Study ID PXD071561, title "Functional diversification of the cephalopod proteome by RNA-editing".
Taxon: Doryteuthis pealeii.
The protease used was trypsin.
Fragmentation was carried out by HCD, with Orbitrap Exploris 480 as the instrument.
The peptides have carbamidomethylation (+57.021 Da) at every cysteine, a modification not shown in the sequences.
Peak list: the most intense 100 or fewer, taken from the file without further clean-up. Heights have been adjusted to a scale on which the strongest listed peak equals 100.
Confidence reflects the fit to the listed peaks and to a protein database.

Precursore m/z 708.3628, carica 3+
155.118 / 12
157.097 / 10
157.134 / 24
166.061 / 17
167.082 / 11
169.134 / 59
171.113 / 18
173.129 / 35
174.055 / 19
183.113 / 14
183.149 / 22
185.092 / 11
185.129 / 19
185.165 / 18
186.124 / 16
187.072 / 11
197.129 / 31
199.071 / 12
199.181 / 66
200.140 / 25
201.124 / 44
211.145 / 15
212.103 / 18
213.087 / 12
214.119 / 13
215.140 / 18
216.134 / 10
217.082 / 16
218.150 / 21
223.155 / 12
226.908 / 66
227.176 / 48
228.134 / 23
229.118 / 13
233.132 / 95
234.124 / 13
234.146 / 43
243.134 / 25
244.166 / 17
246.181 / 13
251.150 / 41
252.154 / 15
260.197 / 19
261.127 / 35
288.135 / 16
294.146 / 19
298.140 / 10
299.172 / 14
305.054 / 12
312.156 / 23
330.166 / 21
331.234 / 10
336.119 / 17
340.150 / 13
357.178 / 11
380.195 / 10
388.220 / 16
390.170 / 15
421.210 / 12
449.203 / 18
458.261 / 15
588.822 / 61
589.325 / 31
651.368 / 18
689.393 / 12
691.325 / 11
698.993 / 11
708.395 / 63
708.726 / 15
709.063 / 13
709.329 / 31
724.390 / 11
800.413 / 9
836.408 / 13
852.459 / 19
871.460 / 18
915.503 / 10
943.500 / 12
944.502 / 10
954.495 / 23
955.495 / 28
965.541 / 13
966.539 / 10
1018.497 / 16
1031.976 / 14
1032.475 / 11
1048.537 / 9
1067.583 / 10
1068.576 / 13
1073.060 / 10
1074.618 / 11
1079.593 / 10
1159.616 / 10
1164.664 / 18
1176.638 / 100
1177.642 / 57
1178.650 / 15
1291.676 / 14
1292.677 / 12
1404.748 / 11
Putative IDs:
1. M[+15.9949]IESLELDPNLYRIGQ[+0.9840]SK [95%]
Chemical formula: C92H151N23O32S
Monoisotopic mass: 2122.0616 Da
Mass error: +2.3 ppm
Backbone bonds with an ion: 10 of 17
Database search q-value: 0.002
From protein: Non-muscle myosin II heavy chain (Q8SWQ7)
Location: 751-768
Measured neutral mass: 2122.067 Da
Residues the ladder does not order: M1-I2, S4-E6, R13-Q16, S17-K18
Fragment ions: y10 at 1176.638, a2 at 233.132, y10 2+ at 588.822, y10 iso1 at 1177.642, y2 at 234.146, b2 at 261.127, y10 2+ iso1 at 589.325, b2-CH4SO at 197.129, internal IES-H2O at 312.156, internal IES at 330.166, y7 at 852.459, y10 iso2 at 1178.650, b3 at 390.170, y11 at 1291.676, y8 at 965.541, y11 iso1 at 1292.677, y6 at 689.393, y12 at 1404.748, y2-H2O at 216.134, y9 at 1079.593, y10-NH3 at 1159.616, y8 iso1 at 966.539